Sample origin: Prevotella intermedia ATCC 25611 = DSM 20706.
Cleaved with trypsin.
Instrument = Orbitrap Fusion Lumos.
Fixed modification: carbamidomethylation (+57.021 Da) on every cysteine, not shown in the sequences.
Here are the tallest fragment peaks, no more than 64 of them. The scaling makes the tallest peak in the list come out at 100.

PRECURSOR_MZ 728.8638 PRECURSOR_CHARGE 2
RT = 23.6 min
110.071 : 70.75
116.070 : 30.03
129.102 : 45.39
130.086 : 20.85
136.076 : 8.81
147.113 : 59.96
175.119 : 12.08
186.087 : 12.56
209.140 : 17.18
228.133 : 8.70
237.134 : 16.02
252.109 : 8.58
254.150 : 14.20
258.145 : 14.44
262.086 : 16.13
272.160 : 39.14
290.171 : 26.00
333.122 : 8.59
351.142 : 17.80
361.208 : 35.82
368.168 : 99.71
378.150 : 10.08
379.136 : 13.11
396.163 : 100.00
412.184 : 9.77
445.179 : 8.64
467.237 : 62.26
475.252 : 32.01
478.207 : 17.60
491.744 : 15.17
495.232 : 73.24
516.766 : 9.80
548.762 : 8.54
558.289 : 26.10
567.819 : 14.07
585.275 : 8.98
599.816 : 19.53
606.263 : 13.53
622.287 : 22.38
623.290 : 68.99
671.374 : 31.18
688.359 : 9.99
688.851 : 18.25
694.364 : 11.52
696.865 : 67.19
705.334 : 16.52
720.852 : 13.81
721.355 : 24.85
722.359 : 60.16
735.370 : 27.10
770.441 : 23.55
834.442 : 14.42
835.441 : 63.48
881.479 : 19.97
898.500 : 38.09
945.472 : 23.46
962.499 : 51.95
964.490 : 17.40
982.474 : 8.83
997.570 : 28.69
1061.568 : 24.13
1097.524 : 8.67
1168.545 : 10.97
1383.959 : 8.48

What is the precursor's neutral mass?
Subtract 1.00728 from the m/z and multiply the result by 2: 1455.713 Da.

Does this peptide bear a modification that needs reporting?
Yes, modified as follows: oxidation on M9 and methylation on E12.

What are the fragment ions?
147.113 -> y1 +K, 290.171 -> y2 +E(me), 361.208 -> y3 +A, 475.252 -> y4 +N, 622.287 -> y5 +M(ox), 735.370 -> y6 +I, 834.442 -> y7 +V, 962.499 -> y8 +Q, 1061.568 -> y9 +V, 599.816 -> y10(2+) +H, 396.163 -> b4, 495.232 -> b5 +V, 623.290 -> b6 +Q, 722.359 -> b7 +V, 835.441 -> b8 +I, 982.474 -> b9 +M(ox), 491.744 -> b9(2+), 548.762 -> b10(2+) +N, 129.102 -> y1-H2O, 130.086 -> y1-NH3, 272.160 -> y2-H2O, 558.289 -> y5-CH4SO, 671.374 -> y6-CH4SO, 770.441 -> y7-CH4SO, 898.500 -> y8-CH4SO, 945.472 -> y8-NH3, 997.570 -> y9-CH4SO, 567.819 -> y10-CH4SO(2+), 378.150 -> b4-H2O, 379.136 -> b4-NH3, 478.207 -> b5-NH3, 606.263 -> b6-NH3, 705.334 -> b7-NH3, 368.168 -> a4, 467.237 -> a5, 694.364 -> a7, 696.865 -> precursor-CH4SO(2+), 186.087 -> int. NA, 209.140 -> int. HV-CO, 228.133 -> int. VQ, 237.134 -> int. HV, 252.109 -> int. NH, 262.086 -> int. M(ox)N, 333.122 -> int. M(ox)NA, 110.071 -> imm H

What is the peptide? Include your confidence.
SGNHVQVIM(ox)NAE(me)K
Match probability: 90%